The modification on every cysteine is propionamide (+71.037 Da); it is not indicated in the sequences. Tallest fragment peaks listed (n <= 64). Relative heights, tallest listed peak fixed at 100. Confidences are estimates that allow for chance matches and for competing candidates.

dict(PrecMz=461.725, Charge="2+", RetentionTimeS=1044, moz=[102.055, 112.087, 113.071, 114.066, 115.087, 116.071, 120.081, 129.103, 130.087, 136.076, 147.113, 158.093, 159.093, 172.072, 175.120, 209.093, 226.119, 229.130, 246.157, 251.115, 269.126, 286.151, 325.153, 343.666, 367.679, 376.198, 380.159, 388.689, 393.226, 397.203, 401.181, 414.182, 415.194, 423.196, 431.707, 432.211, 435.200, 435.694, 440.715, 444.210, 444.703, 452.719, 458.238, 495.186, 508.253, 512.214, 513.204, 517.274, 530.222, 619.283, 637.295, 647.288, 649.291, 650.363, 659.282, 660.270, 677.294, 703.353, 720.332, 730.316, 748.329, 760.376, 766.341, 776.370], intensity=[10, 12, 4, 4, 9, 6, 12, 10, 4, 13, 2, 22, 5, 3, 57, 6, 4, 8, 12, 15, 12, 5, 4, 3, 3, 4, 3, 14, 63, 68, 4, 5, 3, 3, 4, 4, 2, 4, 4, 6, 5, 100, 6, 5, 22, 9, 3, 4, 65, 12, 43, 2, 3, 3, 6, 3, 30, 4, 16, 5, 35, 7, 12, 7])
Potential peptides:
  EREDFAR | near certain, 99%
Modified residues: none
Calculated monoisotopic mass: 921.4304 Da
Bond coverage: 6 of 6
Neutral mass: 921.435 Da
Stretches of unproven order: none
Fragment ions: 102.06 a(1), 112.09 Imm-R-NH3, 120.08 Imm-F, 158.09 y(1)-NH3, 175.12 y(1), 229.13 y(2)-NH3, 246.16 y(2), 269.13 b(2)-NH3, 286.15 b(2), 376.20 y(3)-NH3, 388.69 y(6)-NH3 2+, 393.23 y(3), 397.20 y(6) 2+, 401.18 internal RED, 415.19 b(3), 452.72 precursor-H2O 2+, 508.25 y(4), 512.21 b(4)-H2O, 530.22 b(4), 619.28 y(5)-H2O, 637.30 y(5), 659.28 b(5)-H2O, 660.27 b(5)-NH3, 677.29 b(5), 720.33 a(6), 730.32 b(6)-H2O, 748.33 b(6), 776.37 y(6)-NH3

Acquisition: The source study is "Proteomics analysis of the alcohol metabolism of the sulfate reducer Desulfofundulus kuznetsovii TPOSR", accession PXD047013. The sample was taken from Desulfofundulus sp. TPOSR. The study asks which enzymes a newly isolated thermophilic sulfate reducer uses to oxidise methanol, since its methyl transferase operon is incomplete. Cells were grown with sulfate and methanol, ethanol or lactate as electron donor, in medium with or without cobalt and vitamin B12, and whole-cell proteomes were compared by label-free quantification. Experimental condition: strain: TPOSR (DSM 110707); genome: GCF_011393055.1; material: cells; treatment: lactate (20 mM) as electron donor; time: mid-exponential phase. The digesting enzyme was trypsin. Recorded with HCD fragmentation (instrument: Orbitrap Exploris 480).